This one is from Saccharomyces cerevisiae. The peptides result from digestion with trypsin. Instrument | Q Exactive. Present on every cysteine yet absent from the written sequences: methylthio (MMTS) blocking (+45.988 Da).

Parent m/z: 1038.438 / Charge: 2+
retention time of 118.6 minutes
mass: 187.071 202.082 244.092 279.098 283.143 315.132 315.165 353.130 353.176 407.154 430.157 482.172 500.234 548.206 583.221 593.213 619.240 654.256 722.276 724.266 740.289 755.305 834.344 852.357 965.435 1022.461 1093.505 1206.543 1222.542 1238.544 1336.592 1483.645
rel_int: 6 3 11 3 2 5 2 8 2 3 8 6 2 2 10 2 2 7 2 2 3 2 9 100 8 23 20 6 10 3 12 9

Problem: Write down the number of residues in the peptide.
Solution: Its length is 19 residues.

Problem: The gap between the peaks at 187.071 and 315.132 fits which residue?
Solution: The distance between the peaks is 128.061, which fits the residue mass of glutamine (Q), 128.059.

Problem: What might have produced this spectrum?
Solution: GEQDYFNEAGIPTATEGCK
Assignment confidence: 99%

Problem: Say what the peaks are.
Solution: 353.130 y3, 482.172 y4, 583.221 y5, 654.256 y6, 755.305 y7, 852.357 y8, 965.435 y9, 1022.461 y10, 1093.505 y11, 1222.542 y12, 1336.592 y13, 1483.645 y14, 187.071 b2, 315.132 b3, 430.157 b4, 593.213 b5, 740.289 b6, 834.344 y8-H2O, 722.276 b6-H2O, 244.092 internal-QD, 279.098 internal-DY, 407.154 internal-QDY, 500.234 internal-PTATE

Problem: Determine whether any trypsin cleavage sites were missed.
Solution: None were missed.

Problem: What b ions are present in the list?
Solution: b2, b3, b4, b5 and b6.